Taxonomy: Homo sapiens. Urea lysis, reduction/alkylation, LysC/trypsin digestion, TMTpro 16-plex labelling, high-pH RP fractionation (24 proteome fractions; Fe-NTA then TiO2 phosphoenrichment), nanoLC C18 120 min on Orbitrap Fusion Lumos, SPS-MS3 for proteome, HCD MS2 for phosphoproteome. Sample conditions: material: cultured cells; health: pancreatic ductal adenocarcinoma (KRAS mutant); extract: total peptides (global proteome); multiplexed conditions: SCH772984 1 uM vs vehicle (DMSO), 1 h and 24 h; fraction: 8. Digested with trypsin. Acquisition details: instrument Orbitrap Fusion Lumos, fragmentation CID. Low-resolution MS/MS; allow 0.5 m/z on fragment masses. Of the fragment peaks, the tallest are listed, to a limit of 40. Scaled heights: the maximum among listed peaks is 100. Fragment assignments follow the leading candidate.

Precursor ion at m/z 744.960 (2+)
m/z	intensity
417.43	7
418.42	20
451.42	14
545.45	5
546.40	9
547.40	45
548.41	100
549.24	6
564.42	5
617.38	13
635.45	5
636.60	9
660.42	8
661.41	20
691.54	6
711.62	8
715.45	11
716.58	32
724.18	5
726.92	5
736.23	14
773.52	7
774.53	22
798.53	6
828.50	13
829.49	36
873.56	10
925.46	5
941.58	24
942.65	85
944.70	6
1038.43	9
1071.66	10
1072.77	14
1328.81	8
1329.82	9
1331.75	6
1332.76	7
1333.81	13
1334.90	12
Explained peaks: b1 (418.42), y1 (451.42), y2-H2O (546.40), y2-NH3 (547.40), y2 (564.42), y3-H2O (617.38), y3 (635.45), b3 (691.54), precursor-H2O²⁺ (736.23), y4 (798.53), b5 (925.46), b6 (1038.43), y6 (1071.66)
Best hit: [+304.2071]-LC[+57.0215]IYALK[+304.2071]
Confidence: 98%
PTMs: a TMTpro tag on the N-terminus, carbamidomethylation on C2 and a TMTpro tag on K7 | Calculated mass: 1487.9031 Da | Share of listed intensity explained: 25% | Backbone bonds with an ion: 5 of 6 | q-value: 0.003 | Protein: Serine protease FAM111B (FAM111B, Q6SJ93) | Position in protein: 211-217 | Protein's organism: Homo sapiens